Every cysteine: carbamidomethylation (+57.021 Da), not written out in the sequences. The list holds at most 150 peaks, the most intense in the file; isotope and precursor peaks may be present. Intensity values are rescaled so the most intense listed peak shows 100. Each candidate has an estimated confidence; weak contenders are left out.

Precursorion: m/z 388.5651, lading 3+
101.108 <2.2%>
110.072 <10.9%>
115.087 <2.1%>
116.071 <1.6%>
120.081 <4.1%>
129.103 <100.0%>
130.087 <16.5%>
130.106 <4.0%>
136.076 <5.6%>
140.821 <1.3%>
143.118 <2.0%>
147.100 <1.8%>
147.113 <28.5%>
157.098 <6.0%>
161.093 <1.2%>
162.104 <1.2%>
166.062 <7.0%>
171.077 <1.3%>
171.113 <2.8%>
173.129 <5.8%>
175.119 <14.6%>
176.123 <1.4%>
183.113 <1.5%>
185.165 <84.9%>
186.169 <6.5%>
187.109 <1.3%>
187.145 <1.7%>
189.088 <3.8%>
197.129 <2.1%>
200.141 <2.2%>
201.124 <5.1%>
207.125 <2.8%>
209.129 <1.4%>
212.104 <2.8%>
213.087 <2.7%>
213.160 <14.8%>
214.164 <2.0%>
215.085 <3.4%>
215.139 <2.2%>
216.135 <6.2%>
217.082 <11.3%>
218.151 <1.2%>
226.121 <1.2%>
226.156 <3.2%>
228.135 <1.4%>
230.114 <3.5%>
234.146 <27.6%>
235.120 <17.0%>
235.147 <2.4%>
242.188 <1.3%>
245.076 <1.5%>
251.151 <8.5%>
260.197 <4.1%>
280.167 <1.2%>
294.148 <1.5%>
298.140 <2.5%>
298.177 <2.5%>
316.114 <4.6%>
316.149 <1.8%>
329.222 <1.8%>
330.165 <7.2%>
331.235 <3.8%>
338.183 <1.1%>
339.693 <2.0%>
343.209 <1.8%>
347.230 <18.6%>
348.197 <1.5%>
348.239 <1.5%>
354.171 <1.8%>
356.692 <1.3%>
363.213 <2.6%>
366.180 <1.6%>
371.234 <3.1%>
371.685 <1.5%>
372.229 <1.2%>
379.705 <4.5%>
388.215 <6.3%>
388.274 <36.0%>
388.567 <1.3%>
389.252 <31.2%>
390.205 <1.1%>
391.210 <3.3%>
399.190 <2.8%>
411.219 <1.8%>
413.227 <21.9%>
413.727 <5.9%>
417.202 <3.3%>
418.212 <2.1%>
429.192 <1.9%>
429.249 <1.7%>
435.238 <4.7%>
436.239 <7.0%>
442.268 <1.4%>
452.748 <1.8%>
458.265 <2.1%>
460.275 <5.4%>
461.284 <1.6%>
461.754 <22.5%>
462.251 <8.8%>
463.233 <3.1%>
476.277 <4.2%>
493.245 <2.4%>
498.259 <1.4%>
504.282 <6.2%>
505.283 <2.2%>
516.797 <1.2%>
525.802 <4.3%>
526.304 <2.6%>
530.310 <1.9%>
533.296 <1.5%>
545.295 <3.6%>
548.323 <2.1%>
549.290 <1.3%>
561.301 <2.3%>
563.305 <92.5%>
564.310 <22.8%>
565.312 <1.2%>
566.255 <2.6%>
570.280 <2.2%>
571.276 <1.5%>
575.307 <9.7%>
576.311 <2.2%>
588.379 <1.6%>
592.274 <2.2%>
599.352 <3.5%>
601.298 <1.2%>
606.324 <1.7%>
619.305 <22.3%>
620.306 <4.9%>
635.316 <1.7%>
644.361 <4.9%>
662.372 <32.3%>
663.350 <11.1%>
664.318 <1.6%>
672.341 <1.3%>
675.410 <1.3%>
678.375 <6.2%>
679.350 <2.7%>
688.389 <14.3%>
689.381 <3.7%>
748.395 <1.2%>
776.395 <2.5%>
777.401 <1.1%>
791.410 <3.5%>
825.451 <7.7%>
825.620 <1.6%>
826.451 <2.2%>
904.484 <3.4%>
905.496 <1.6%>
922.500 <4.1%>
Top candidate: IKPHIDEALK (99%)
Mods: none | Elemental formula: C53H90N14O15 | Calculated mass: 1162.6710 Da | Matched intensity: 28% | Backbone bonds with an ion: 9 of 9 | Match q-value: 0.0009 | Specificity: one end was not made by the enzyme | Order not fixed by the main ion series: none
Fragment assignments:
m/z 101.108: Imm-K
m/z 110.072: Imm-H
m/z 129.103: y(1)-H2O
m/z 130.087: y(1)-NH3
m/z 130.106: y(1)-H2O 13C
m/z 147.113: y(1)
m/z 242.188: b(2)
m/z 260.197: y(2)
m/z 331.235: y(3)
m/z 388.567: prec^3
m/z 413.227: y(7)^2
m/z 413.727: y(7)^2 13C
m/z 442.268: y(4)-H2O
m/z 452.748: b(8)^2
m/z 460.275: y(4)
m/z 461.754: y(8)^2
m/z 516.797: y(9)-H2O^2
m/z 525.802: y(9)^2
m/z 526.304: y(9)^2 13C
m/z 575.307: y(5)
m/z 576.311: y(5) 13C
m/z 688.389: y(6)
m/z 825.451: y(7)
m/z 826.451: y(7) 13C
m/z 904.484: b(8)
m/z 922.500: y(8)

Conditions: Cleavage enzyme: trypsin. Spectra were acquired by HCD fragmentation.